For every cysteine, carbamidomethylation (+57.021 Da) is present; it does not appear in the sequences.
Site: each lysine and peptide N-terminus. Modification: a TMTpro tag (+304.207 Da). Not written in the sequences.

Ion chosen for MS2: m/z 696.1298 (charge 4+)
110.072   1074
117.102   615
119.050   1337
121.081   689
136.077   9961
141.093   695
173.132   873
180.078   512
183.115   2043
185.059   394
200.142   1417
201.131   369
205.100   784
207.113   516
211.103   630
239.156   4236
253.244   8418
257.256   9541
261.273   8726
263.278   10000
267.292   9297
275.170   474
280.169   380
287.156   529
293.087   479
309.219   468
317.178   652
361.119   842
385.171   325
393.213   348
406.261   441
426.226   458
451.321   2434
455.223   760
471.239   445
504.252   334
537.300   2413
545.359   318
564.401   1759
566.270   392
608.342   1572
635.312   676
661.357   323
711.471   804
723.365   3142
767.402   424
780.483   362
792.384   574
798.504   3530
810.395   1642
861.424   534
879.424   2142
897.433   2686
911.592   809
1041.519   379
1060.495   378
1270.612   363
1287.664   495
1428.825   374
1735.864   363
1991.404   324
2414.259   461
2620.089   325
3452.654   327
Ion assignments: 136.077 is Imm-Y; 406.261 is b1; 451.321 is y1; 537.300 is b2; 564.401 is y2; 608.342 is b3; 711.471 is y3; 723.365 is b4; 780.483 is y4-H2O; 792.384 is b5-H2O; 798.504 is y4; 810.395 is b5; 879.424 is b6-H2O; 897.433 is b6; 911.592 is y5; 1060.495 is b7; 1270.612 is b9-NH3
Best candidate: TMADSSYNLEVQNILSFLK
Est. probability: 99%
PTMs: only the fixed ones; Chemical formula: C112[13C]14H203N25[15N]4O38S; Precursor error: -0.5 ppm

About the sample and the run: Sampled organism(s): Cricetulus griseus. The sample: run type: fraction series; strain: CHO-K1 GS; material: cells; extract: tryptic peptides, high pH reversed-phase fraction; fraction: fraction 1. Proteins were cut into peptides with trypsin. The measurements were made on timsTOF Pro.